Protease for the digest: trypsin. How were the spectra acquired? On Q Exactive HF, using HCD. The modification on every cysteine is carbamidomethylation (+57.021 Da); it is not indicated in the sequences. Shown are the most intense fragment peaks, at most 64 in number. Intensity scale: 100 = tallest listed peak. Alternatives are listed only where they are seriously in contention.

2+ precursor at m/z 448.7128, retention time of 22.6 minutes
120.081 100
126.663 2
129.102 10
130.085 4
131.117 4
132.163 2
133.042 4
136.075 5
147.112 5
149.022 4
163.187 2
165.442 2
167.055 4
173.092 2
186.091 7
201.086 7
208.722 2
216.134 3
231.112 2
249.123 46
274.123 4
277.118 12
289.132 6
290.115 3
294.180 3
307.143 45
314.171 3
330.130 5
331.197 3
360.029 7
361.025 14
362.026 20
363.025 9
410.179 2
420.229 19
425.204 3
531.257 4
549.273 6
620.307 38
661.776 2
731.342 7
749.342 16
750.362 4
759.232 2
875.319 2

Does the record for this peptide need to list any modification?
No, none.

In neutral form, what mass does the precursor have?
M = (m/z − 1.00728) × 2 = 895.411 Da.

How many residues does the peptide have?
The peptide has 7 residues.

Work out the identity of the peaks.
y1 at 147.112; y2 at 307.143; y3 at 420.229; y4 at 549.273; y5 at 620.307; y6 at 749.342; b2 at 277.118; y1-H2O at 129.102; y1-NH3 at 130.085; y2-H2O at 289.132; y2-NH3 at 290.115; y4-H2O at 531.257; y6-H2O at 731.342; a2 at 249.123; internal-EA-CO at 173.092; internal-EA at 201.086; internal-IC at 274.123; internal-AEI at 314.171; internal-EAE at 330.130; immonium F at 120.081; immonium C(cam) at 133.042

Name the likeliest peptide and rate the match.
FEAEICK
Confidence in the match: very strong, 99%

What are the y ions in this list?
y1, y2, y3, y4, y5 and y6.

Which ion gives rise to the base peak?
The ion immonium F gives the peak at m/z 120.081; it corresponds to the immonium ion of phenylalanine.

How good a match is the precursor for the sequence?
The theoretical m/z is 448.7128, which gives an error of +0.1 ppm.